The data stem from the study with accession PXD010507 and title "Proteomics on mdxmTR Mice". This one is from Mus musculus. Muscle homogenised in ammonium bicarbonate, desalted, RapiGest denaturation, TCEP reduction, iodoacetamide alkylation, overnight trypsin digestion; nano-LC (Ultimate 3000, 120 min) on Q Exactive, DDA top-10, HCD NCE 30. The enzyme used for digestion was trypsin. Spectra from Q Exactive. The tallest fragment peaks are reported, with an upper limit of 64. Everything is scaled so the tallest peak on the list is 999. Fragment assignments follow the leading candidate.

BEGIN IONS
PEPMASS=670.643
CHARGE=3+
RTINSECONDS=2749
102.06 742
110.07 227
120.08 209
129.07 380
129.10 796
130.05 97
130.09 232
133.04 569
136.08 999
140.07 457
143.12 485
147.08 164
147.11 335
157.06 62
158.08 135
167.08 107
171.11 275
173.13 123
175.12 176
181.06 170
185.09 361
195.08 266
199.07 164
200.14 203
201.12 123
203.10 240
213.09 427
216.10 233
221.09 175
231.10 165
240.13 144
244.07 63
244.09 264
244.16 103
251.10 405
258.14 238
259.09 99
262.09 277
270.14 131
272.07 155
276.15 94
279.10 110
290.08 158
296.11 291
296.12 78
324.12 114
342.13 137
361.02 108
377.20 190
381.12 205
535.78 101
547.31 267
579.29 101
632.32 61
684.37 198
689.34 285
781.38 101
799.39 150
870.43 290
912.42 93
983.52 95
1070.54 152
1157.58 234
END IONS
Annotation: y1 +K at 147.11, y2 +E at 276.15, y3 +T at 377.20, y5 +GI at 547.31, y6 +H at 684.37, y7 +D at 799.39, y8 +A at 870.43, y9 +L at 983.52, y10 +S at 1070.54, y10^2 at 535.78, y11 +S at 1157.58, y11^2 at 579.29, b2 +ET at 231.10, y1-H2O at 129.10, y1-NH3 at 130.09, y2-H2O at 258.14, y7-H2O at 781.38, b2-H2O at 213.09, b3-H2O at 342.13, a1 at 102.06, a2 at 203.10, internal C[+57.0215]YG at 381.12, imm H at 110.07, imm C(cam) at 133.04, imm Y at 136.08
Potential peptides:
  ETEC[+57.0215]YGLSSLADHGITEK, probability 99%
Chemical formula: C84H132N22O33S | Theoretical neutral mass: 2008.9048 Da | Explained intensity: 50% | Protein match: Protein phosphatase 1 regulatory subunit 3A (Ppp1r3a, Q99MR9)